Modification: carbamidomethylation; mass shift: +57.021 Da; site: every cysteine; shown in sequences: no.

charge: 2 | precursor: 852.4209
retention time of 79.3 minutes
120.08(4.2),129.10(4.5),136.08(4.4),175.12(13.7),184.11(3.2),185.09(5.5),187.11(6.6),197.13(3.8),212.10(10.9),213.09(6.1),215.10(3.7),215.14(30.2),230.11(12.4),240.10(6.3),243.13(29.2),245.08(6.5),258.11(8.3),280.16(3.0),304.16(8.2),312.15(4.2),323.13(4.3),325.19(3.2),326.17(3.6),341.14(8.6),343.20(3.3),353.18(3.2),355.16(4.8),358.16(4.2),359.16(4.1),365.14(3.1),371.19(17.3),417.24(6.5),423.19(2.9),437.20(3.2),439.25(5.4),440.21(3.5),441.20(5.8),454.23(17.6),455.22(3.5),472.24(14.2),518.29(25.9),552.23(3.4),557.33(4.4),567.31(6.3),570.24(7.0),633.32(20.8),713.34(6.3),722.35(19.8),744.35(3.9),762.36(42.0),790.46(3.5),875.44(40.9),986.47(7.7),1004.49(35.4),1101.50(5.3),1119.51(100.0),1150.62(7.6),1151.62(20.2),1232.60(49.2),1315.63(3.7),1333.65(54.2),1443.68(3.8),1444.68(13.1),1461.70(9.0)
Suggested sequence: LEQTLDELEDTLER, 0.99
Calculated monoisotopic mass: 1702.8261 Da
Precursor mass error: +0.7 ppm
Explained intensity: 81%
Backbone bonds with an ion: 12 of 13
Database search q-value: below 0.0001
Neutral mass: 1702.827 Da
Order not fixed by the main ion series: L1-E2
Annotated peaks: 175.12 -> y1 | 212.10 -> internal QT-H2O | 215.14 -> a2 | 230.11 -> internal QT | 240.10 -> internal EQ-H2O | 243.13 -> b2 | 245.08 -> internal DE | 258.11 -> internal EQ | 304.16 -> y2 | 341.14 -> internal EQT-H2O | 343.20 -> a3 | 353.18 -> b3-H2O | 358.16 -> internal LDE | 359.16 -> internal EQT | 371.19 -> b3 | 417.24 -> y3 | 454.23 -> b4-H2O | 472.24 -> b4 | 518.29 -> y4 | 567.31 -> b5-H2O | 633.32 -> y5 | 722.35 -> y12-H2O++ | 744.35 -> y6-H2O | 762.36 -> y6 | 875.44 -> y7 | 986.47 -> y8-H2O | 1004.49 -> y8 | 1101.50 -> y9-H2O | 1119.51 -> y9 | 1232.60 -> y10 | 1315.63 -> y11-H2O | 1333.65 -> y11 | 1444.68 -> y12-NH3 | 1461.70 -> y12

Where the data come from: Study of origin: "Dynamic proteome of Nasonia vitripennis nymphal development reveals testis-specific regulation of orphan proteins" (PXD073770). Sample: Nasonia vitripennis. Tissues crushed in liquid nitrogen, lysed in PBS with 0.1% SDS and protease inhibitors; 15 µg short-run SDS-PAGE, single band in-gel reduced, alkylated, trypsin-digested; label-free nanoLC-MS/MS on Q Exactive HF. Peptides were generated by digestion with trypsin. Recorded on Q Exactive HF.